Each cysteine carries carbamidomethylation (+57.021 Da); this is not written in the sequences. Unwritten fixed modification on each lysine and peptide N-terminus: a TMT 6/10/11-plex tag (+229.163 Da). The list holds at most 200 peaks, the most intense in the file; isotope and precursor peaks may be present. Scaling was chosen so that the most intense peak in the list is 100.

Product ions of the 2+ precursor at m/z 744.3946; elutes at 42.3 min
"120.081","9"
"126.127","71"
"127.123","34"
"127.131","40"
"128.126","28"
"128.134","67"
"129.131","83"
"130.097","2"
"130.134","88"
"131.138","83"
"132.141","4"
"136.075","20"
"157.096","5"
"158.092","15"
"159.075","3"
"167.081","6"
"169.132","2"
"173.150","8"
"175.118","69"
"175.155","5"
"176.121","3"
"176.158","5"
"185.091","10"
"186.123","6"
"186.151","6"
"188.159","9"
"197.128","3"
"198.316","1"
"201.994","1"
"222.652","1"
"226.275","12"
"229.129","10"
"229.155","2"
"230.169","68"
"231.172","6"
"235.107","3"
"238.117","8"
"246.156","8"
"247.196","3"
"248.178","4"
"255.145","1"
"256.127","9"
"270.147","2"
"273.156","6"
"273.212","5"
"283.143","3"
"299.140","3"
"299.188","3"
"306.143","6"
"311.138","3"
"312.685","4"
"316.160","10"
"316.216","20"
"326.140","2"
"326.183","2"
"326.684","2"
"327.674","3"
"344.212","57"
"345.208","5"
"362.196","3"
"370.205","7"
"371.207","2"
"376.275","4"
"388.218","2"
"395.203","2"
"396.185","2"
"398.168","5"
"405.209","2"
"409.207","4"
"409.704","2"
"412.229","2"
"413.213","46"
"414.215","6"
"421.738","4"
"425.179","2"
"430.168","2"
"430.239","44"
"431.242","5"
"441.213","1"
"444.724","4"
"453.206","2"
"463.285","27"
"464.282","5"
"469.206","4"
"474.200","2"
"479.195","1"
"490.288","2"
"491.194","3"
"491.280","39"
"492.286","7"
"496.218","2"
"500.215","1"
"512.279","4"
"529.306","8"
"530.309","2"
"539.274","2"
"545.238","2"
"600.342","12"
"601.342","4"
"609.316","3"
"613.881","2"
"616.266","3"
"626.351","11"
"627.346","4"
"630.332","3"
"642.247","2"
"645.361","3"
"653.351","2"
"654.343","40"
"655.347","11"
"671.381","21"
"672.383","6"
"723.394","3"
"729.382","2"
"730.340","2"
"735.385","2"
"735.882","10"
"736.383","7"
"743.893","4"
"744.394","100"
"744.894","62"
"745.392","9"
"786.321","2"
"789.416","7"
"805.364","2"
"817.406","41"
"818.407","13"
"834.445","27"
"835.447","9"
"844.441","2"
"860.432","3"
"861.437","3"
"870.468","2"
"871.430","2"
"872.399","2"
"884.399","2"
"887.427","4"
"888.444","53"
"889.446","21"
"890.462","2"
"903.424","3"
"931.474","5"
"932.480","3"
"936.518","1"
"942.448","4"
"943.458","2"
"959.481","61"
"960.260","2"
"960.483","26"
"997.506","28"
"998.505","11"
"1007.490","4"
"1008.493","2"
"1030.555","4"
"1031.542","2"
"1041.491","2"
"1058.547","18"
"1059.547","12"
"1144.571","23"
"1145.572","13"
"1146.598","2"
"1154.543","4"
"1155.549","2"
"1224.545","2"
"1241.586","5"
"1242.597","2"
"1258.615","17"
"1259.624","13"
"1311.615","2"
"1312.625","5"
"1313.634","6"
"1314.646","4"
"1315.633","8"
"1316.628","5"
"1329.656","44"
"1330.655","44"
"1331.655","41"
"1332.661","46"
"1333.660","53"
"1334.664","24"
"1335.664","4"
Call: NFYYAAVPSAR (99%)
Monoisotopic mass: 1486.7772 Da
Mass error: -1.7 ppm
Share of listed intensity explained: 75%
Bond coverage: 9 of 10
Precursor neutral mass: 1486.775 Da
Order not fixed by the main ion series: P8-S9
Fragment assignments:
- p++, 744.394
- reporter, 130.134
- reporter, 131.138
- reporter, 129.131
- reporter, 126.127
- y1, 175.118
- intact tag, 230.169
- reporter, 128.134
- p++ 13C, 744.894
- b6, 959.481
- b1, 344.212
- b5, 888.444
- y4-NH3, 413.213
- y4, 430.239
- b4, 817.406
- reporter, 127.131
- b3, 654.343
- b2, 491.280
- reporter, 127.123
- y9, 997.506
- reporter, 128.126
- a2, 463.285
- y8, 834.445
- b6 13C, 960.483
- y10, 1144.571
- y7, 671.381
- b5 13C, 889.446
- a1, 316.216
- immonium Y, 136.075
- b7, 1058.547
- y1-NH3, 158.092
- b4 13C, 818.407
- y10 13C, 1145.572
- y6, 600.342
- b7 13C, 1059.547
- y9 13C, 998.505
- a3, 626.351
- b3 13C, 655.347
- internal-PS, 185.091
- y2-NH3, 229.129
- p-NH3++, 735.882
- y3-NH3, 316.160
- immonium F, 120.081
- y8 13C, 835.447
- internal-PSA, 256.127
- p++ 13C2, 745.392
- y2, 246.156
- y5, 529.306
- internal-PSA-H2O, 238.117
- b2 13C, 492.286
- p-NH3++ 13C, 736.383
- a4, 789.416
- internal-YAA, 306.143
- internal-PS-H2O, 167.081
- y7 13C, 672.383
- y4-NH3 13C, 414.215
- intact tag 13C, 231.172
- internal-YYA, 398.168
- internal-PS-CO, 157.096
- y4 13C, 431.242
- y5-NH3, 512.279
- internal-YYAA, 469.206
- a7, 1030.555
- reporter 13C, 132.141
- b6-NH3, 942.448
- y6 13C, 601.342
- y1 13C, 176.121
- internal-VP, 197.128
- internal-YA, 235.107
- internal-FY, 311.138
- internal-FY-CO, 283.143
- internal-SA, 159.075
- internal-YAAV, 405.209
- b6-NH3 13C, 943.458
- y4-H2O, 412.229
- internal-FYYA, 545.238
- y5 13C, 530.309
- p-H2O++, 735.385
- internal-FYY, 474.200
- internal-VP-CO, 169.132

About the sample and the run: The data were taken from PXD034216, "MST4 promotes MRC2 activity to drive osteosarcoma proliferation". Species of origin: Homo sapiens. The study examines how the kinase MST4 drives osteosarcoma cell proliferation. SaOS-2 osteosarcoma cells overexpressing MST4 were compared with empty-vector control cells (three dish replicates each) by TMT-labelled quantitative proteomics, with follow-up PRM validation and siRNA knockdown of candidate proteins. The sample: strain: SaOS-2; material: osteosarcoma cells; tmt mix: MST4 overexpression and empty vector control, three replicates each. Proteins were proteolysed with trypsin. Which instrument and fragmentation? Orbitrap Fusion and HCD.